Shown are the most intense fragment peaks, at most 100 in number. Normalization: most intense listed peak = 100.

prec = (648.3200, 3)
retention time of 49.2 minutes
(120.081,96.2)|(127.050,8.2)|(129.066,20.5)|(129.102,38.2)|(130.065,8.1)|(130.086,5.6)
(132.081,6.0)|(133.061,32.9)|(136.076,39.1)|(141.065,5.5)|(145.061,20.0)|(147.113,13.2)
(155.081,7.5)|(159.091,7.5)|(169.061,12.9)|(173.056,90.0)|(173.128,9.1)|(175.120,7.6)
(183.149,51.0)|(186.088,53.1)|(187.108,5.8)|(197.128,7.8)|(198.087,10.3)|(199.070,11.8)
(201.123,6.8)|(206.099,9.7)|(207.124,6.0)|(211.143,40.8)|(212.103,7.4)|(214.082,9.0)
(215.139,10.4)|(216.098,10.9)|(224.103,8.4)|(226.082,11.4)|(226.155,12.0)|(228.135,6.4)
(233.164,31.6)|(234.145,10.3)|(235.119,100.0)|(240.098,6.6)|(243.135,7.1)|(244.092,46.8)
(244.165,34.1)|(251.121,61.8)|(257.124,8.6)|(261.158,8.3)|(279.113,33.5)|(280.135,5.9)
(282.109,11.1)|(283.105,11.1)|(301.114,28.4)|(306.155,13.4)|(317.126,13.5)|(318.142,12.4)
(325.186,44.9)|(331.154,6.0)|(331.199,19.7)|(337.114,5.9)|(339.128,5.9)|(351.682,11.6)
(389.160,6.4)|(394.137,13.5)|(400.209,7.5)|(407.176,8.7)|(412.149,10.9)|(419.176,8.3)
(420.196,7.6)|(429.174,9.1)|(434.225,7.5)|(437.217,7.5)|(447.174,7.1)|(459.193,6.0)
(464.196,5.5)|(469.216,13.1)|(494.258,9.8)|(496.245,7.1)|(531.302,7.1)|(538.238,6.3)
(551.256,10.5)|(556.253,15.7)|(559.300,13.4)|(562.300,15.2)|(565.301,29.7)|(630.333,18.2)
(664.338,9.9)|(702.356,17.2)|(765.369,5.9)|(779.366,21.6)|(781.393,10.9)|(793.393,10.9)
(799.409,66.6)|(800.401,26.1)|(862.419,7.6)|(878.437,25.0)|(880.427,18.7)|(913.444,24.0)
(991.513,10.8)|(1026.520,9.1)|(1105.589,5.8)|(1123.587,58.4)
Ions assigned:
| m/z | ion |
|---|---|
| 120.081 | immonium F |
| 173.056 | b2 |
| 799.409 | y7 |
| 1123.587 | y10 |
| 186.088 | internal GAG |
| 244.092 | b3 |
| 325.186 | internal PLN |
| 136.076 | immonium Y |
| 129.102 | y1-H2O |
| 244.165 | y2 |
| 565.301 | y5 |
| 301.114 | b4 |
| 913.444 | y8 |
| 145.061 | a2 |
| 331.199 | y3 |
| 630.333 | internal PLNPHA |
| 702.356 | y6 |
| 556.253 | internal PHAYS |
| 562.300 | y10++ |
| 317.126 | internal GQM |
| 559.300 | internal PLNPH |
| 306.155 | internal PHA |
| 147.113 | y1 |
| 469.216 | internal PHAY |
| 226.155 | y2-H2O |
| 351.682 | y6++ |
| 226.082 | b3-H2O |
| 283.105 | b4-H2O |
| 412.149 | b5-NH3 |
| 781.393 | y7-H2O |
| 216.098 | a3 |
| 494.258 | y4 |
| 1026.520 | y9 |
| 429.174 | b5 |
| 407.176 | internal QMF |
| 257.124 | internal AGQ |
| 420.196 | internal NPHA |
| 400.209 | y7++ |
| 1105.589 | y10-H2O |
| 130.086 | y1-NH3 |
| 464.196 | internal GQMF |
Possible identities:
1. DGAGQMFIPLNPHAYSPK (confidence 99%)
Formula: C88H131N23O25S
Calculated mass: 1941.9407 Da
Share of listed intensity explained: 54%

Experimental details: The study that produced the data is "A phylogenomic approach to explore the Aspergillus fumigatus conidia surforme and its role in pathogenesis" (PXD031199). Trypsin shaving of the conidial surface of four Aspergillus species (A. fumigatus, A. fischeri, A. oerlinghausenensis, A. lentulus) in resting and swollen (4 h germinated) conidia. The aim is to find surface proteins unique to A. fumigatus. Three biological replicates per species. Enzyme: trypsin. What were the spectra measured on? Q Exactive HF.